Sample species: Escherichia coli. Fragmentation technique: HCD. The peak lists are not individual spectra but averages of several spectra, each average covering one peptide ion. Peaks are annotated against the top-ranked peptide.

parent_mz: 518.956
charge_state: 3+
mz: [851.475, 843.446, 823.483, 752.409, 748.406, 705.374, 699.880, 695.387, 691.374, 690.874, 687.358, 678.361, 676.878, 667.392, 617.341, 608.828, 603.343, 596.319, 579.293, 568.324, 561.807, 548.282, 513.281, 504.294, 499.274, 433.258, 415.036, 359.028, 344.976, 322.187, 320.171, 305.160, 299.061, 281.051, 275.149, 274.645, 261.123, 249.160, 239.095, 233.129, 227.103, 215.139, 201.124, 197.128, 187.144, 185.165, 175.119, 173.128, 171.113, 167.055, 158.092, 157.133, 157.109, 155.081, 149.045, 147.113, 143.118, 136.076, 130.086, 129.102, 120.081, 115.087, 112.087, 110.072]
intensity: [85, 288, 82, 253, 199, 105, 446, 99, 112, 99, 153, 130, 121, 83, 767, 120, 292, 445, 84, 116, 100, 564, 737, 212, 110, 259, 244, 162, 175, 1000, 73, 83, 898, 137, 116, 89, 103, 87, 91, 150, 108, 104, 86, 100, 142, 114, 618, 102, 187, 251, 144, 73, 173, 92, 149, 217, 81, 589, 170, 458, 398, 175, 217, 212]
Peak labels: 112.09 -> imm(R-NH3), 120.08 -> imm(F), 136.08 -> imm(Y), 157.11 -> y1-H2O, 158.09 -> y1-NH3, 175.12 -> y1, 227.10 -> PE internal, 274.65 -> y4 2+, 305.16 -> y2-NH3, 320.17 -> b2, 322.19 -> y2, 433.26 -> b3, 504.29 -> b8 2+, 513.28 -> prec-NH3 3+, 548.28 -> y4, 561.81 -> y9 2+, 568.32 -> a4, 579.29 -> b4-NH3, 596.32 -> b4, 608.83 -> b10-NH3 2+, 617.34 -> b10 2+, 667.39 -> a5, 678.36 -> b5-NH3, 687.36 -> y5-NH3, 690.87 -> b11 2+, 691.37 -> b11 2+ 13C, 695.39 -> b5, 699.88 -> y11 2+, 752.41 -> b6, 823.48 -> a7, 843.45 -> y7-NH3, 851.48 -> b7
Proposed peptide: RYLYVGVRPEFR - almost certain, 99%
Molecular formula: C73H111N21O17
Explained intensity: 60%
Bond coverage: 10 of 11
Protein: 6-phosphogluconolactonase (pgl, P52697)
Organism: Escherichia coli